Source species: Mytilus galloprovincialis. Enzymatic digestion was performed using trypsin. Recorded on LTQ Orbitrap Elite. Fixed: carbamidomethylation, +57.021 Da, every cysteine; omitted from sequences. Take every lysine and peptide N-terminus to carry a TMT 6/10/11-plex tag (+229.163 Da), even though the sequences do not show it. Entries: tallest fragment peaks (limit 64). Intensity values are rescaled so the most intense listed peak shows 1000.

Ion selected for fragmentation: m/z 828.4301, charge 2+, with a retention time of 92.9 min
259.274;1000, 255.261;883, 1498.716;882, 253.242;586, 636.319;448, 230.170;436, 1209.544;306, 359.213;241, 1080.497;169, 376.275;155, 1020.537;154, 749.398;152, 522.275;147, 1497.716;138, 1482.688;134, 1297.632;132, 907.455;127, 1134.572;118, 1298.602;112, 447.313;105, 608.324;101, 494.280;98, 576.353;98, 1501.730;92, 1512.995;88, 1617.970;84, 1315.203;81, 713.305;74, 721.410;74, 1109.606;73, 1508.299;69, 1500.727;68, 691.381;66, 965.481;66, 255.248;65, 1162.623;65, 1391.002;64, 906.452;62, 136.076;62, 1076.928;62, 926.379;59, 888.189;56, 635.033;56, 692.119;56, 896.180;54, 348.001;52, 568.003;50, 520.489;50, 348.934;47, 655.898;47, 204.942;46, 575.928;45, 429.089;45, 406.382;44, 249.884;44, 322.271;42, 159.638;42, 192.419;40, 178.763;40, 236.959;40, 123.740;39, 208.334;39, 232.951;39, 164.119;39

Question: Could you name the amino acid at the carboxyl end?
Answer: K (lysine).

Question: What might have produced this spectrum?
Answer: EYNLSEDEAK 99%

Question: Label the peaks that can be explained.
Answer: 376.275: y1+, 447.313: y2+, 576.353: y3+, 691.381: y4+, 907.455: y6+, 1020.537: y7+, 1134.572: y8+, 1297.632: y9+, 359.213: b1+, 522.275: b2+, 636.319: b3+, 749.398: b4+, 965.481: b6+, 1080.497: b7+, 1209.544: b8+, 494.280: a2+, 608.324: a3+, 721.410: a4+, 136.076: Imm-Y, 230.170: tag ion

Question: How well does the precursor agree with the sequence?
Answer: Expected m/z 828.4301; deviation 0.0 ppm.

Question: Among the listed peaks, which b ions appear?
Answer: b1, b2, b3, b4, b6, b7 and b8.

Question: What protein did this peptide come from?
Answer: EF-hand domain-containing protein (MGAL_10B006061, A0A8B6FWZ8), residues 277 to 286.

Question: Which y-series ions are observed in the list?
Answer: y1, y2, y3, y4, y6, y7, y8 and y9.